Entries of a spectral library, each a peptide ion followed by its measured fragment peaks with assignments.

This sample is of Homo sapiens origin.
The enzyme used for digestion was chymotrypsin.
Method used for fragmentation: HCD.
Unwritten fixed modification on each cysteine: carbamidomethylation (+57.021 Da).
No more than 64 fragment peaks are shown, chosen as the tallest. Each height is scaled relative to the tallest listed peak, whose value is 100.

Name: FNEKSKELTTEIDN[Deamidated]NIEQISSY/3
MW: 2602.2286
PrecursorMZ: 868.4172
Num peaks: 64
165.055 11
166.087 5
175.072 19 SS internal
178.314 5
182.082 51 y1
201.124 5 IS internal
223.108 7
240.099 11 EQ-H2O internal
242.151 5 QI internal
249.124 6
251.103 9 y2-H2O
256.130 13
258.109 11 EQ internal
262.120 9 b2
267.135 8
269.114 48 y2
311.173 6
320.125 8
338.136 9 y3-H2O
345.105 5 DN[Deamidated]N internal
356.147 20 y3
371.194 6 IEQ internal
391.163 7 b3
403.199 19
421.210 59
458.190 5 IDN[Deamidated]N internal
469.232 5 y4
492.247 14
597.291 5 y5
654.330 5 b11^2
710.872 6 b12^2
734.412 6
734.664 5
768.385 7 b13^2
825.899 14 b14^2
828.377 5
846.915 47
863.428 5 b7
873.917 7 b15-H2O^2
874.414 11 b15-NH3^2
882.921 58 b15^2
925.466 13
930.459 7 b16-H2O^2
930.955 9 b16-NH3^2
939.463 44 b16^2
976.512 11 b8
994.980 7 b17-H2O^2
1003.985 37 b17^2
1012.497 9
1050.502 5
1059.009 10 b18-H2O^2
1059.507 15 b18-NH3^2
1068.014 49 b18^2
1077.561 6 b9
1116.049 7 b19-NH3^2
1124.556 12 b19^2
1128.513 7
1168.073 6 b20^2
1199.585 6
1227.580 21
1270.622 12
1298.617 100
1307.652 6 b11
1420.735 6 b12
Match confidence: good, 95%